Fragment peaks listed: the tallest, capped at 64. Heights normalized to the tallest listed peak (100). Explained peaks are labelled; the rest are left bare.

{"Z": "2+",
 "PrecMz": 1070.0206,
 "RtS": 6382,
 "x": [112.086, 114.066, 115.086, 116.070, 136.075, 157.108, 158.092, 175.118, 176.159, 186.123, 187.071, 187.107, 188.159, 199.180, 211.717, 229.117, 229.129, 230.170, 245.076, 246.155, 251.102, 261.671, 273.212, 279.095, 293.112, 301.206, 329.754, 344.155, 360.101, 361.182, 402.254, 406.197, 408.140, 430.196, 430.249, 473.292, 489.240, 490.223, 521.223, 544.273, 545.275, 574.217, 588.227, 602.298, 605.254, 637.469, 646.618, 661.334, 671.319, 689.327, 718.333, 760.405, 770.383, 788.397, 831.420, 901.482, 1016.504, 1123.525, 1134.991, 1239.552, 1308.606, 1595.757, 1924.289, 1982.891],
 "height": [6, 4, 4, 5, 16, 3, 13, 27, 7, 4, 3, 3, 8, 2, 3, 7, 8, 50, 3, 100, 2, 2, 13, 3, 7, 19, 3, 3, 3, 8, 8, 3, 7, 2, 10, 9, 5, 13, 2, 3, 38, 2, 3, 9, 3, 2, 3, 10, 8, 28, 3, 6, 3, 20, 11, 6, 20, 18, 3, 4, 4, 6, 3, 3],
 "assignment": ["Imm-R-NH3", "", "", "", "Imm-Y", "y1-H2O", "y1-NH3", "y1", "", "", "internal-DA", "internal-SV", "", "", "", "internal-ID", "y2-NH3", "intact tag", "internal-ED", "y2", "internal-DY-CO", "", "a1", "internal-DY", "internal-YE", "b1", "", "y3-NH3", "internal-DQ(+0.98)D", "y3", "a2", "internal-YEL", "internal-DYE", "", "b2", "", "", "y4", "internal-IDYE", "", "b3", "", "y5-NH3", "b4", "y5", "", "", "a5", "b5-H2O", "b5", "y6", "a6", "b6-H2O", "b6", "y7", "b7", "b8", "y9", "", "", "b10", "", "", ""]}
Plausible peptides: {"(+229.16)-AEDGSVIDYELIDQ(+0.98)DAR": "98%"}
Modified residues: a TMT 6/10/11-plex tag on the N-terminus and deamidation on Q14
Molecular formula: C88[13C]4H144N21[15N]O36
Theoretical neutral mass: 2138.0218 Da
Mass error: +2.3 ppm
Explained intensity: 86%
Backbone bonds with an ion: 15 of 16
Residues the ladder does not order: Y9-E10

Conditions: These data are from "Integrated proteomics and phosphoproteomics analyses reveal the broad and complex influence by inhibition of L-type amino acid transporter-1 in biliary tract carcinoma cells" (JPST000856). Origin (species): Homo sapiens. The proteins were cleaved with trypsin. Acquired on Q Exactive.